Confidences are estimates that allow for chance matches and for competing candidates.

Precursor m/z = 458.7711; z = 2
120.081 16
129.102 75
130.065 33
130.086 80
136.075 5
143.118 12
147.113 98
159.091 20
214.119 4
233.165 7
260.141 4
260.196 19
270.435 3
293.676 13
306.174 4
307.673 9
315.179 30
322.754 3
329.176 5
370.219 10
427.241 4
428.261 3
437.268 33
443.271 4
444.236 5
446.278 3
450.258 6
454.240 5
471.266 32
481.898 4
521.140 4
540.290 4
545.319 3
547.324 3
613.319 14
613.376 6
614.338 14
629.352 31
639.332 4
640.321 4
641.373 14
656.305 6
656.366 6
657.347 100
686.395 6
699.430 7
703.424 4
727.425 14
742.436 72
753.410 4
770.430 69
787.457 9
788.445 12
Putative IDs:
1. [Carbamyl]-GLRTWLK	fairly confident, 85%
Molecular formula: C42H69N13O10 | Theoretical neutral mass: 915.5290 Da | Intensity explained: 69% | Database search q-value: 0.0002
Explained peaks: 147.113: y(1) +K | 260.196: y(2) +L | 446.278: y(3) +W | 547.324: y(4) +T | 703.424: y(5) +R | 214.119: b(2) +[Carbamyl]-GL | 370.219: b(3) +R | 471.266: b(4) +T | 657.347: b(5) +W | 329.176: b(5) 2+ | 770.430: b(6) +L | 129.102: y(1)-H2O | 130.086: y(1)-NH3 | 686.395: y(5)-NH3 | 454.240: b(4)-NH3 | 639.332: b(5)-H2O | 640.321: b(5)-NH3 | 753.410: b(6)-NH3 | 443.271: a(4) | 629.352: a(5) | 742.436: a(6) | 450.258: prec-NH3 2+ | 444.236: internal RTW | 159.091: immonium W

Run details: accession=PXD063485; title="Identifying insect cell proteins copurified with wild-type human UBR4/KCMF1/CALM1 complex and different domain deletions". The sample originates from Trichoplusia ni. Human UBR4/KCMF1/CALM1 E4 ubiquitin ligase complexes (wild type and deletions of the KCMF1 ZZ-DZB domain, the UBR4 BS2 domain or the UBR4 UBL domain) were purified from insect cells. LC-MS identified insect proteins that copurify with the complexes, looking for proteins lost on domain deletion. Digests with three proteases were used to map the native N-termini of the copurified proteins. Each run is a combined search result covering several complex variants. The proteins underwent trypsin digestion. Acquired on Orbitrap Exploris 480 with HCD.